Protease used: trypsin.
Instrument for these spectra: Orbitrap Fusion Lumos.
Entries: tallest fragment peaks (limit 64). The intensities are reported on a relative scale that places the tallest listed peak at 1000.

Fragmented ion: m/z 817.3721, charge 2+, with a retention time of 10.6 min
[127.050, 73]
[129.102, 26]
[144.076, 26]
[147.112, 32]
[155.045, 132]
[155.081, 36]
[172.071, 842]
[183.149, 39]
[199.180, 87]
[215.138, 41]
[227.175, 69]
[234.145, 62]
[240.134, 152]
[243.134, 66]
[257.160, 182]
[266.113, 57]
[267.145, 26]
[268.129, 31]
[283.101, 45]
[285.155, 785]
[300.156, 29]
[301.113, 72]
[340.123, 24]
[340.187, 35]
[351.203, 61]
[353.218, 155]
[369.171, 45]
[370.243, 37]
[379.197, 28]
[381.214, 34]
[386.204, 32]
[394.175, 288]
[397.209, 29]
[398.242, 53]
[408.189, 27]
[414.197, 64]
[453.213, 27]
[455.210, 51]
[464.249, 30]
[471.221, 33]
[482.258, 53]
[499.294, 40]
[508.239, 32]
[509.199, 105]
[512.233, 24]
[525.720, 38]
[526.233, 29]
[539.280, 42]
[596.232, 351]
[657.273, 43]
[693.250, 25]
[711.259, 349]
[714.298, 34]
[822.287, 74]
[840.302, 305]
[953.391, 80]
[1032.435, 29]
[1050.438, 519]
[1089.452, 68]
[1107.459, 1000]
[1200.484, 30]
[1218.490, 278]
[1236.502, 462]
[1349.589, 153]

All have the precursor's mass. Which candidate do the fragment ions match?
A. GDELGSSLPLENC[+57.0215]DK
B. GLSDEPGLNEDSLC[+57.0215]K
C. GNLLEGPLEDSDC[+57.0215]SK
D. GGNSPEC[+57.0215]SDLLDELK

Answer: C

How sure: 0.99
Assigned peaks:
147.112  y(1)
234.145  y(2)
394.175  y(3)
509.199  y(4)
596.232  y(5)
711.259  y(6)
840.302  y(7)
953.391  y(8)
1050.438  y(9)
525.720  y(9)++
1107.459  y(10)
1236.502  y(11)
1349.589  y(12)
172.071  b(2)
285.155  b(3)
398.242  b(4)
129.102  y(1)-H2O
693.250  y(6)-H2O
822.287  y(7)-H2O
1032.435  y(9)-H2O
1089.452  y(10)-H2O
1218.490  y(11)-H2O
155.045  b(2)-NH3
267.145  b(3)-H2O
268.129  b(3)-NH3
381.214  b(4)-NH3
144.076  a(2)
257.160  a(3)
370.243  a(4)
155.081  int. GP
199.180  int. LL-CO
215.138  int. LE-CO
227.175  int. LL
243.134  int. LE
300.156  int. LEG
340.187  int. PLE
397.209  int. LEGP
455.210  int. PLED
657.273  int. PLEDSD